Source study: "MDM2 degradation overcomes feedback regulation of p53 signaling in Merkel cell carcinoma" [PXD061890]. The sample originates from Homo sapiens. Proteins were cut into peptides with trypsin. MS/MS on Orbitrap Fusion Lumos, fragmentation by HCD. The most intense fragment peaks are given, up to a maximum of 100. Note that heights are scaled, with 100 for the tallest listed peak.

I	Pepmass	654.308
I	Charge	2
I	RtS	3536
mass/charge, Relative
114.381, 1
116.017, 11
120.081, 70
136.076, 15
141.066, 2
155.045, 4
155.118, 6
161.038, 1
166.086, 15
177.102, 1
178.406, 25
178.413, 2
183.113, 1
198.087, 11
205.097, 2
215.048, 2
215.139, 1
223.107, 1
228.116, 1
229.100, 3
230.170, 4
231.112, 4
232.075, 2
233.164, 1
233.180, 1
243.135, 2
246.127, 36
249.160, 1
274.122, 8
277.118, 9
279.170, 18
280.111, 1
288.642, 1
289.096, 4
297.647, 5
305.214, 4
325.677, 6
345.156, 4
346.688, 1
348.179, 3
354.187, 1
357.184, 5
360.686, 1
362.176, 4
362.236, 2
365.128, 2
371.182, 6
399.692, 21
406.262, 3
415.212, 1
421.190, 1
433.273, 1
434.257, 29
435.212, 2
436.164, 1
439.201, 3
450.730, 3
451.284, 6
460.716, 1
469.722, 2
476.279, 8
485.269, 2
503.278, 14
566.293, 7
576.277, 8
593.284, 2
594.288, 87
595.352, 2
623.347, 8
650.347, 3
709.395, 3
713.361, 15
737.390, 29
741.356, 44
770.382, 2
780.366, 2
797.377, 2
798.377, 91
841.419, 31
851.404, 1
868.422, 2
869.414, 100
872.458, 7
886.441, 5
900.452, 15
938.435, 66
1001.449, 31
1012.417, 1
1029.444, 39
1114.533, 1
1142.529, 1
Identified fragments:
y1 +F	166.086
y2 +L	279.170
y3 +C[Carbamidomethyl]	439.201
b1 +[TMTpro]-E	434.257
b2 +C[Carbamidomethyl]	594.288
b3 +F	741.356
b4 +G	798.377
b5 +A	869.414
b6 +C[Carbamidomethyl]	1029.444
b7 +L	1142.529
y3-H2O	421.190
b2-H2O	576.277
b4-H2O	780.366
b5-H2O	851.404
a1	406.262
a2	566.293
a3	713.361
a4	770.382
a5	841.419
a6	1001.449
a7	1114.533
int FG-CO	177.102
int FG	205.097
int AC[Carbamidomethyl]	232.075
int C[Carbamidomethyl]L-CO	246.127
int C[Carbamidomethyl]L	274.122
int GAC[Carbamidomethyl]	289.096
int AC[Carbamidomethyl]L	345.156
int C[Carbamidomethyl]FG	365.128
int C[Carbamidomethyl]FGA	436.164
immonium F	120.081
cleaved tag	305.214
Candidate sequences:
1) [TMTpro]-EC[Carbamidomethyl]FGAC[Carbamidomethyl]LF (99%)
Modified residues: a TMTpro tag on the N-terminus, carbamidomethylation on C2 and carbamidomethylation on C6 | Elemental formula: C52[13C]7H87N11[15N]2O16S2 | Monoisotopic mass: 1306.6011 Da | Source protein: Clathrin heavy chain 1 (CLTC, Q00610) | Protein's organism: Homo sapiens | Cleavage: one end was not made by the enzyme